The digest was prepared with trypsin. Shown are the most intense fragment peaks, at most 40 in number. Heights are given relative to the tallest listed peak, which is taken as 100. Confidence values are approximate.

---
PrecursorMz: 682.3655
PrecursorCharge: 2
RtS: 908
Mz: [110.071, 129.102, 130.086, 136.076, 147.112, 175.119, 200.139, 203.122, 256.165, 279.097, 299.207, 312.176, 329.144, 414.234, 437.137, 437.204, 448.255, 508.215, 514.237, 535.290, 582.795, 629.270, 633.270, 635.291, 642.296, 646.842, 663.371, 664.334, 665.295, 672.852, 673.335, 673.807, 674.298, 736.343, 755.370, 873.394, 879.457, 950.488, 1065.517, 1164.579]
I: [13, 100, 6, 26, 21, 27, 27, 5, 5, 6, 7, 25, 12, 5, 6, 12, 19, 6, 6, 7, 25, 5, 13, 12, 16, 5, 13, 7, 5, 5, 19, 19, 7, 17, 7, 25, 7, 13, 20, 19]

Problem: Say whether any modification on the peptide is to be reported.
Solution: No, nothing to report.

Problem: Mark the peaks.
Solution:
147.112	y1 +K
448.255	y4 +PGF
535.290	y5 +S
663.371	y6 +K
879.457	y8 +TD
950.488	y9 +A
1065.517	y10 +D
1164.579	y11 +V
582.795	y11^2
646.842	y12^2 +K
200.139	b2 +AK
299.207	b3 +V
414.234	b4 +D
129.102	y1-H2O
130.086	y1-NH3

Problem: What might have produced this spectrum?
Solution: AKVDATDKSPGFK (prob. 99%)